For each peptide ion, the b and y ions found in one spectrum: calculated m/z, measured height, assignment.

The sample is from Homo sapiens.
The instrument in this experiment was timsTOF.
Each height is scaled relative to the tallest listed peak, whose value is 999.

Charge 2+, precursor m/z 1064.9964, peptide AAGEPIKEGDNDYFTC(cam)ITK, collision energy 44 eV
521.275 401 [y4]
539.282 999 [b6]
796.420 820 [b8]
932.455 348 [y7]
1333.573 598 [y11]

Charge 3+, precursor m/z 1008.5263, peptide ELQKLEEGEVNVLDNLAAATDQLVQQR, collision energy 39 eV
303.178 999 [y2]
431.236 951 [y3]
528.764 457 [b9²⁺]
529.783 400 [y9²⁺]
530.305 428 [y4]
565.302 452 [y10²⁺]
600.820 571 [y11²⁺]
612.372 376 [b5]
635.320 400 [b11²⁺]
643.389 366 [y5]
684.854 400 [b12²⁺]
714.384 428 [y13²⁺]
741.396 428 [b13²⁺]
741.414 409 [b6]
771.447 542 [y6]
771.897 452 [y14²⁺]
828.439 233 [y15²⁺]
855.931 704 [b15²⁺]
870.457 304 [b7]
886.474 238 [y7]
912.473 585 [b16²⁺]
947.991 366 [b17²⁺]
983.510 666 [b18²⁺]
984.529 224 [y18²⁺]
987.522 471 [y8]
1019.029 647 [b19²⁺]
1056.521 366 [b9]
1058.559 447 [y9]
1069.552 585 [b20²⁺]
1127.066 428 [b21²⁺]
1129.596 266 [y10]
1155.589 147 [b10]
1200.633 228 [y11]
1247.637 457 [b23²⁺]
1269.632 228 [b11]
1297.171 200 [b24²⁺]
1313.717 333 [y12]
1361.201 457 [b25²⁺]
1368.701 209 [b12]
1427.760 176 [y13]
1481.785 128 [b13]
1542.787 257 [y14]
1655.871 281 [y15]

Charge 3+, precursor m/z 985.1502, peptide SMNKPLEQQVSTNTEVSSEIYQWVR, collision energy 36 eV
274.187 590 [y2]
460.267 568 [y3]
461.218 317 [b4]
558.270 322 [b5]
578.295 388 [b10²⁺]
584.293 775 [y9²⁺]
588.325 999 [y4]
671.354 175 [b6]
698.349 628 [y11²⁺]
729.356 573 [b13²⁺]
751.389 497 [y5]
779.880 524 [b14²⁺]
800.397 568 [b7]
844.401 890 [b15²⁺]
864.473 388 [y6]
893.936 617 [b16²⁺]
899.934 213 [y15²⁺]
928.456 508 [b8]
937.452 388 [b17²⁺]
949.468 420 [y16²⁺]
980.968 360 [b18²⁺]
993.515 393 [y7]
1013.497 448 [y17²⁺]
1045.489 420 [b19²⁺]
1056.514 279 [b9]
1080.547 431 [y8]
1102.031 300 [b20²⁺]
1142.048 595 [y19²⁺]
1155.583 311 [b10]
1167.579 257 [y9]
1183.563 639 [b21²⁺]
1242.615 180 [b11]
1247.592 568 [b22²⁺]
1266.648 257 [y10]
1311.164 519 [y22²⁺]
1340.632 366 [b23²⁺]
1390.166 295 [b24²⁺]
1457.705 164 [b13]
1496.738 246 [y12]

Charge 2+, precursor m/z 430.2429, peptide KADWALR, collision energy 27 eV
200.139 248 [b2]
288.203 161 [y2]
315.166 66 [b3]
359.240 199 [y3]
501.246 278 [b4]
545.319 104 [y4]
572.283 142 [b5]
660.346 999 [y5]
685.367 176 [b6]
731.383 418 [y6]

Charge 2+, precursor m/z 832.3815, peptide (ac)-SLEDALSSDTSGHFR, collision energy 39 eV
372.177 812 [b3]
487.203 999 [b4]
558.241 900 [b5]
603.300 856 [y5]
671.325 790 [b6]
704.347 615 [y6]
758.357 702 [b7]
906.406 516 [y8]
993.438 659 [y9]
1061.463 483 [b10]
1106.522 659 [y10]
1177.560 483 [y11]
1292.587 812 [y12]
1421.629 296 [y13]

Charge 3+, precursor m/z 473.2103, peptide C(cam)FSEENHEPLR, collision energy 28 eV
288.203 131 [y2]
308.106 251 [b2]
326.182 292 [y5²⁺]
383.204 176 [y6²⁺]
385.256 999 [y3]
447.725 258 [y7²⁺]
512.246 320 [y8²⁺]
514.298 518 [y4]
555.762 999 [y9²⁺]
622.256 112 [b10²⁺]
629.297 490 [y10²⁺]
651.357 492 [y5]
653.224 217 [b5]
765.400 333 [y6]
767.266 249 [b6]
894.443 217 [y7]
1023.485 155 [y8]
1110.517 84 [y9]

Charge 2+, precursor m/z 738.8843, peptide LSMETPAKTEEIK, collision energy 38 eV
260.197 630 [y2]
389.239 571 [y3]
518.282 518 [y4]
619.330 999 [y5]
730.344 624 [b7]
858.439 226 [b8]
959.487 297 [b9]
1088.529 268 [b10]
1217.572 208 [b11]
1330.656 262 [b12]

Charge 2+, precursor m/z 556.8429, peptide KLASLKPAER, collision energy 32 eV
242.186 564 [b2]
313.223 836 [b3]
375.199 401 [y3]
472.251 748 [y4]
513.340 380 [b5]
600.346 496 [y5]
641.434 360 [b6]
713.430 748 [y6]
800.462 578 [y7]
871.500 999 [y8]
984.584 360 [y9]

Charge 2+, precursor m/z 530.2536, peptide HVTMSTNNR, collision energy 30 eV
237.135 110 [b2]
338.182 131 [b3]
469.223 48 [b4]
504.252 106 [y4]
556.255 92 [b5]
591.284 255 [y5]
657.302 46 [b6]
722.325 168 [y6]
771.345 68 [b7]
823.373 999 [y7]
922.441 182 [y8]

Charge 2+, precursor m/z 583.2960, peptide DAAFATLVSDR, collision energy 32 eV
258.108 482 [b3]
377.178 330 [y3]
405.177 280 [b4]
476.214 338 [b5]
476.246 653 [y4]
589.330 544 [y5]
690.346 152 [b7]
690.378 470 [y6]
761.415 999 [y7]
908.484 404 [y8]
979.521 179 [y9]